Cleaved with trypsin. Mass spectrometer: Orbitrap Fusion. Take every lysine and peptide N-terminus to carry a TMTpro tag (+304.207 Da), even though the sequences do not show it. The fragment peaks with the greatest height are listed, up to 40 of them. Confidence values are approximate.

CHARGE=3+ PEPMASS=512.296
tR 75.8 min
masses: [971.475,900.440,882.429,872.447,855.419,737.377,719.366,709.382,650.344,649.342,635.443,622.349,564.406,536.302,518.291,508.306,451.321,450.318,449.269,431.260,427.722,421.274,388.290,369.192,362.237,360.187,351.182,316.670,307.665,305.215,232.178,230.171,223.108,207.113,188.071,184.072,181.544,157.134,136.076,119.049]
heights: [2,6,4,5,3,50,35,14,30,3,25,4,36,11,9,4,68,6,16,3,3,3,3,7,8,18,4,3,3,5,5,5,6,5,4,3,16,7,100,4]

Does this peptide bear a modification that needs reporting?
No reportable modification.

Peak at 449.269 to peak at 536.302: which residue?
Difference 87.033, in line with serine (S) (residue mass 87.032).

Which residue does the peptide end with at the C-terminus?
Residue: lysine (K).

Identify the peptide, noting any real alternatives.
{"GSSNSYAIK": "99%"}

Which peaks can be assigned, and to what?
136.076 [imm(Y)]; 305.215 [whole tag]; 362.237 [b1]; 421.274 [a2]; 431.260 [b2-H2O]; 449.269 [b2]; 451.321 [y1]; 508.306 [a3]; 518.291 [b3-H2O]; 536.302 [b3]; 564.406 [y2]; 622.349 [a4]; 635.443 [y3]; 650.344 [b4]; 709.382 [a5]; 719.366 [b5-H2O]; 737.377 [b5]; 872.447 [a6]; 882.429 [b6-H2O]; 900.440 [b6]; 971.475 [b7]

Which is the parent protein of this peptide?
Small ribosomal subunit protein uS7 (Rps5, P97461), residues 183 to 191.

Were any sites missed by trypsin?
There are none.